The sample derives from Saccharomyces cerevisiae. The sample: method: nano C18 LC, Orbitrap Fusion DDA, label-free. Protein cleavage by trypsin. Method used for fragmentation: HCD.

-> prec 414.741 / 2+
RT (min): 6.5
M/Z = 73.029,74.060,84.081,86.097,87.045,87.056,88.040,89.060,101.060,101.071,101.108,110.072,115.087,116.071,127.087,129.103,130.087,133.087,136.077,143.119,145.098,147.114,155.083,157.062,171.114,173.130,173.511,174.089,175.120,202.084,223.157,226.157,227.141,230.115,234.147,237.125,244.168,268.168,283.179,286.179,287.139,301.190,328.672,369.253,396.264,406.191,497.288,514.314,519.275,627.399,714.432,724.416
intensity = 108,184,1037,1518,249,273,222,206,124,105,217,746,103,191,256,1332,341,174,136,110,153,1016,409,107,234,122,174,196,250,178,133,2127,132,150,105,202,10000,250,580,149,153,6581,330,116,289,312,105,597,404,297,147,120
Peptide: NSINRPK
Confidence: high
Share of listed intensity explained: 58%
Backbone bonds with an ion: 5 of 6
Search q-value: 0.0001
Protein's organism: Saccharomyces cerevisiae
Measured neutral mass: 827.467 Da
Order not fixed by the main ion series: N4-R5
Annotation: 147.114: y1+, 244.168: y2+, 514.314: y4+, 627.399: y5+, 714.432: y6+, 202.084: b2+, 129.103: y1-H2O+, 130.087: y1-NH3+, 226.157: y2-H2O+, 227.141: y2-NH3+, 497.288: y4-NH3+, 87.056: a1+, 174.089: a2+, 84.081: immonium K-NH3, 86.097: immonium L/I, 101.108: immonium K